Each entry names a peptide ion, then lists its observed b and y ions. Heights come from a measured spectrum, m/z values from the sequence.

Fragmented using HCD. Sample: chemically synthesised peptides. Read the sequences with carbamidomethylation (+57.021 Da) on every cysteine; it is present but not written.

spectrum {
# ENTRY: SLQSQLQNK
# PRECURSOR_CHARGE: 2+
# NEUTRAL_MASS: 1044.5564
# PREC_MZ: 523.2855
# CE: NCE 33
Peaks
Mz 147.113 Int 12 = y1, Mz 201.123 Int 42 = b2, Mz 261.156 Int 39 = y2, Mz 315.682 Int 3 = y5^2, Mz 329.182 Int 19 = b3, Mz 359.198 Int 1 = y6^2,
Mz 389.214 Int 25 = y3, Mz 416.214 Int 3 = b4, Mz 423.227 Int 3 = y7^2, Mz 479.769 Int 1 = y8^2, Mz 502.298 Int 36 = y4, Mz 544.273 Int 3 = b5,
Mz 630.357 Int 16 = y5, Mz 657.357 Int 2 = b6, Mz 717.389 Int 100 = y6, Mz 785.415 Int 2 = b7, Mz 845.448 Int 56 = y7, Mz 958.532 Int 1 = y8
}

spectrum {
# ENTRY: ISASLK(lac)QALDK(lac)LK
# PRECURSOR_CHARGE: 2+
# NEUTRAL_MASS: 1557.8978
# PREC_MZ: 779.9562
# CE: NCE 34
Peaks
Mz 147.113 Int 24 = y1, Mz 201.123 Int 37 = b2, Mz 260.197 Int 21 = y2, Mz 272.160 Int 11 = b3, Mz 359.193 Int 23 = b4, Mz 436.248 Int 4 = b8^2,
Mz 460.313 Int 40 = y3, Mz 472.277 Int 9 = b5, Mz 544.322 Int 13 = y8^2, Mz 575.340 Int 41 = y4, Mz 600.864 Int 3 = y9^2, Mz 672.393 Int 3 = b6,
Mz 688.424 Int 36 = y5, Mz 723.414 Int 2 = y12^2, Mz 759.461 Int 80 = y6, Mz 800.451 Int 3 = b7, Mz 871.488 Int 22 = b8, Mz 887.520 Int 69 = y7,
Mz 1087.636 Int 100 = y8, Mz 1099.599 Int 4 = b10, Mz 1200.720 Int 29 = y9, Mz 1287.752 Int 40 = y10, Mz 1358.789 Int 18 = y11, Mz 1445.821 Int 16 = y12
}

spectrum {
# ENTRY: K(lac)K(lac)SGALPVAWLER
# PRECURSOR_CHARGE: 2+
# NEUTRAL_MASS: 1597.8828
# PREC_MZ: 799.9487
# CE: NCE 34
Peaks
Mz 175.119 Int 43 = y1, Mz 304.162 Int 5 = y2, Mz 401.239 Int 22 = b2, Mz 417.246 Int 8 = y3, Mz 488.271 Int 11 = b3, Mz 603.325 Int 9 = y4,
Mz 616.330 Int 4 = b5, Mz 674.362 Int 6 = y5, Mz 729.414 Int 3 = b6, Mz 870.483 Int 70 = y7, Mz 983.567 Int 17 = y8, Mz 1054.604 Int 8 = y9,
Mz 1111.626 Int 35 = y10, Mz 1198.658 Int 100 = y11, Mz 1398.774 Int 13 = y12
}

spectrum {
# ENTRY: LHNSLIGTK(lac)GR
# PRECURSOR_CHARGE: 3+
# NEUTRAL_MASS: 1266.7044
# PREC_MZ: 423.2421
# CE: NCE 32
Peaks
Mz 175.119 Int 37 = y1, Mz 226.616 Int 10 = b4^2, Mz 232.140 Int 16 = y2, Mz 251.150 Int 30 = b2, Mz 283.158 Int 3 = b5^2, Mz 295.666 Int 6 = y5^2,
Mz 365.193 Int 24 = b3, Mz 432.257 Int 21 = y3, Mz 452.225 Int 51 = b4, Mz 509.288 Int 1 = y9^2, Mz 533.304 Int 25 = y4, Mz 547.304 Int 34 = b10^2,
Mz 565.309 Int 38 = b5, Mz 577.817 Int 1 = y10^2, Mz 590.326 Int 100 = y5, Mz 678.393 Int 5 = b6, Mz 703.410 Int 12 = y6, Mz 735.415 Int 1 = b7
}

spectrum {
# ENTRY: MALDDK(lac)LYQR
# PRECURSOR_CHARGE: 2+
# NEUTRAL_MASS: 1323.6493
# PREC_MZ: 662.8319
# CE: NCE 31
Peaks
Mz 175.119 Int 68 = y1, Mz 203.085 Int 100 = b2, Mz 303.178 Int 36 = y2, Mz 316.169 Int 29 = b3, Mz 390.224 Int 9 = y5^2, Mz 447.738 Int 20 = y6^2,
Mz 466.241 Int 61 = y3, Mz 561.793 Int 7 = y8^2, Mz 579.325 Int 39 = y4, Mz 746.339 Int 1 = b6, Mz 779.441 Int 44 = y5, Mz 894.468 Int 45 = y6,
Mz 1009.495 Int 93 = y7, Mz 1122.579 Int 51 = y8, Mz 1193.616 Int 25 = y9
}

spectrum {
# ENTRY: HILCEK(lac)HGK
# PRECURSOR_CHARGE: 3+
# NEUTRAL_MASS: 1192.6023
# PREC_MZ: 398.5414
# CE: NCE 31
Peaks
Mz 147.113 Int 24 = y1, Mz 171.100 Int 36 = y3^2, Mz 204.134 Int 76 = y2, Mz 251.150 Int 100 = b2, Mz 262.636 Int 1 = b4^2, Mz 271.158 Int 50 = y4^2,
Mz 335.680 Int 3 = y5^2, Mz 341.193 Int 89 = y3, Mz 364.234 Int 40 = b3, Mz 427.215 Int 24 = b6^2, Mz 495.745 Int 4 = b7^2, Mz 524.256 Int 10 = b8^2,
Mz 541.309 Int 43 = y4, Mz 653.308 Int 2 = b5, Mz 670.352 Int 64 = y5
}

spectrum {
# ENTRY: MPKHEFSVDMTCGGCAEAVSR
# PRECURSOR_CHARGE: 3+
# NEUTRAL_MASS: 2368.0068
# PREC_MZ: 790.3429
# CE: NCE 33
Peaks
Mz 175.119 Int 80 = y1, Mz 262.151 Int 29 = y2, Mz 312.152 Int 13 = b5^2, Mz 432.257 Int 26 = y4, Mz 561.299 Int 19 = y5, Mz 632.336 Int 35 = y6,
Mz 792.367 Int 22 = y7, Mz 849.388 Int 36 = y8, Mz 906.410 Int 100 = y9, Mz 1066.440 Int 60 = y10, Mz 1167.488 Int 24 = y11
}

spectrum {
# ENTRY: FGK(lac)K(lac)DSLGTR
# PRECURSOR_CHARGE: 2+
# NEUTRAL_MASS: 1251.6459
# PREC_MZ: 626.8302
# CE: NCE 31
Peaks
Mz 175.119 Int 40 = y1, Mz 205.097 Int 16 = b2, Mz 276.167 Int 10 = y2, Mz 333.188 Int 45 = y3, Mz 404.198 Int 3 = b6^2, Mz 405.213 Int 54 = b3,
Mz 424.727 Int 7 = y7^2, Mz 446.272 Int 16 = y4, Mz 489.251 Int 4 = b8^2, Mz 524.785 Int 45 = y8^2, Mz 533.304 Int 52 = y5, Mz 553.296 Int 11 = y9^2,
Mz 605.329 Int 10 = b4, Mz 648.331 Int 78 = y6, Mz 720.356 Int 9 = b5, Mz 807.388 Int 2 = b6, Mz 848.447 Int 100 = y7, Mz 920.472 Int 2 = b7,
Mz 977.494 Int 1 = b8, Mz 1048.563 Int 16 = y8, Mz 1078.542 Int 1 = b9, Mz 1105.585 Int 34 = y9
}

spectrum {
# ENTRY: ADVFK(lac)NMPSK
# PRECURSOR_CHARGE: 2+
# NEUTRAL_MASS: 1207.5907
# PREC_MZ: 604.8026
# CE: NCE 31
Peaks
Mz 147.113 Int 82 = y1, Mz 187.071 Int 48 = b2, Mz 234.145 Int 25 = y2, Mz 286.140 Int 42 = b3, Mz 331.198 Int 100 = y3, Mz 433.208 Int 7 = b4,
Mz 462.236 Int 77 = y7^2, Mz 462.238 Int 77 = y4, Mz 511.771 Int 4 = y8^2, Mz 569.284 Int 10 = y9^2, Mz 576.281 Int 63 = y5, Mz 633.324 Int 4 = b5,
Mz 747.367 Int 2 = b6, Mz 776.397 Int 80 = y6, Mz 878.408 Int 10 = b7, Mz 923.466 Int 65 = y7, Mz 975.460 Int 2 = b8, Mz 1022.534 Int 9 = y8,
Mz 1137.561 Int 9 = y9
}

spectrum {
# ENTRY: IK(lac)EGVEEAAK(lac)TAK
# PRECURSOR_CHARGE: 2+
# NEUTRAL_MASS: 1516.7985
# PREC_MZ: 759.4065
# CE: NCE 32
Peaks
Mz 147.113 Int 54 = y1, Mz 218.150 Int 28 = y2, Mz 314.207 Int 97 = b2, Mz 319.198 Int 9 = y3, Mz 331.198 Int 5 = y6^2, Mz 429.216 Int 25 = b7^2,
Mz 500.271 Int 40 = b4, Mz 519.314 Int 26 = y4, Mz 590.351 Int 12 = y5, Mz 661.388 Int 43 = y6, Mz 702.864 Int 16 = y12^2, Mz 790.430 Int 21 = y7,
Mz 857.425 Int 3 = b7, Mz 919.473 Int 35 = y8, Mz 1018.542 Int 14 = y9, Mz 1075.563 Int 49 = y10, Mz 1204.606 Int 100 = y11, Mz 1404.722 Int 11 = y12
}

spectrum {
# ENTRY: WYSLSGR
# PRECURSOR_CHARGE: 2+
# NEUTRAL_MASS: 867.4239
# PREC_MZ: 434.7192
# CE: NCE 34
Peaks
Mz 175.119 Int 46 = y1, Mz 232.140 Int 4 = y2, Mz 319.172 Int 16 = y3, Mz 350.150 Int 2 = b2, Mz 432.257 Int 16 = y4, Mz 519.289 Int 100 = y5,
Mz 682.352 Int 63 = y6
}

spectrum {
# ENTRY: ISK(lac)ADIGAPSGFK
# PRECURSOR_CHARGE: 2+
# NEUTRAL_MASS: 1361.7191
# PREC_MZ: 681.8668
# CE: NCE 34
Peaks
Mz 147.113 Int 7 = y1, Mz 201.123 Int 9 = b2, Mz 294.181 Int 5 = y2, Mz 351.203 Int 9 = y3, Mz 379.208 Int 5 = b7^2, Mz 401.239 Int 9 = b3,
Mz 438.235 Int 4 = y4, Mz 472.277 Int 7 = b4, Mz 535.280 Int 100 = b11^2, Mz 535.287 Int 100 = y5, Mz 581.809 Int 4 = y11^2, Mz 587.304 Int 7 = b5,
Mz 606.325 Int 17 = y6, Mz 663.346 Int 74 = y7, Mz 776.430 Int 43 = y8, Mz 828.446 Int 1 = b8, Mz 891.457 Int 70 = y9, Mz 962.494 Int 94 = y10,
Mz 1162.610 Int 15 = y11, Mz 1249.642 Int 16 = y12
}

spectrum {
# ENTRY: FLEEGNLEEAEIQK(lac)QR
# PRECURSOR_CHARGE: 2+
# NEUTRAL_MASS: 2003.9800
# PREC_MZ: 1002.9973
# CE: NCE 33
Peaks
Mz 175.119 Int 17 = y1, Mz 261.160 Int 40 = b2, Mz 303.178 Int 18 = y2, Mz 390.202 Int 16 = b3, Mz 503.294 Int 28 = y3, Mz 519.245 Int 6 = b4,
Mz 576.266 Int 3 = b5, Mz 631.352 Int 47 = y4, Mz 690.309 Int 6 = b6, Mz 744.436 Int 39 = y5, Mz 803.393 Int 6 = b7, Mz 873.479 Int 38 = y6,
Mz 944.516 Int 58 = y7, Mz 1073.559 Int 75 = y8, Mz 1132.516 Int 1 = b10, Mz 1202.601 Int 100 = y9, Mz 1315.685 Int 42 = y10, Mz 1429.728 Int 16 = y11,
Mz 1486.750 Int 43 = y12, Mz 1615.792 Int 16 = y13, Mz 1744.835 Int 11 = y14
}